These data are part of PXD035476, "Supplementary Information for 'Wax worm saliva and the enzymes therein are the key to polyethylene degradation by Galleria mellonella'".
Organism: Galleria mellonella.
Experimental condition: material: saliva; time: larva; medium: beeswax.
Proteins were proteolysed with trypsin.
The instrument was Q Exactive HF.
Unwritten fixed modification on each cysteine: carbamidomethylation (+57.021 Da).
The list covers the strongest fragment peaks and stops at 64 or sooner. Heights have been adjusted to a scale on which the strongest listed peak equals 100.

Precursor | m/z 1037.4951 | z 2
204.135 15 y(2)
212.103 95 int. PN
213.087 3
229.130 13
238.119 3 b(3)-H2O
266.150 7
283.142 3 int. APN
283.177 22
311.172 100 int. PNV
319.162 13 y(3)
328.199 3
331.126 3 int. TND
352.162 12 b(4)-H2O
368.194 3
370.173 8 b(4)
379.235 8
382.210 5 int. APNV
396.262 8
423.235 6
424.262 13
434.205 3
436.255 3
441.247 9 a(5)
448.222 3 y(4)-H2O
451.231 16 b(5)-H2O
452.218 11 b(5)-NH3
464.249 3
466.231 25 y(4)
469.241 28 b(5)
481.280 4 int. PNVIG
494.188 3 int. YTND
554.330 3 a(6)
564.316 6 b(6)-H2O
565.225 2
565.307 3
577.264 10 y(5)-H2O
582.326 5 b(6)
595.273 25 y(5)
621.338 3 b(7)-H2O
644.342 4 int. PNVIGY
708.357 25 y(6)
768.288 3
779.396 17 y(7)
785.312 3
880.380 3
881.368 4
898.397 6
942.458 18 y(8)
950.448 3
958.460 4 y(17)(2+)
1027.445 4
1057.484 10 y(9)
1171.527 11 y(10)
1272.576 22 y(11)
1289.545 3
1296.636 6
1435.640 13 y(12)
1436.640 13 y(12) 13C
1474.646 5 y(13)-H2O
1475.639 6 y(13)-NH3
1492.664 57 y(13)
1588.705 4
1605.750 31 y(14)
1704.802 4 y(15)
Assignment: SAPNVIGYTNDYALEFDGK
Assignment confidence: 0.99
Mods: none
Calculated mass: 2072.9691 Da
Error: +3.2 ppm
Matched intensity: 82%
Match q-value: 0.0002
Neutral mass: 2072.976 Da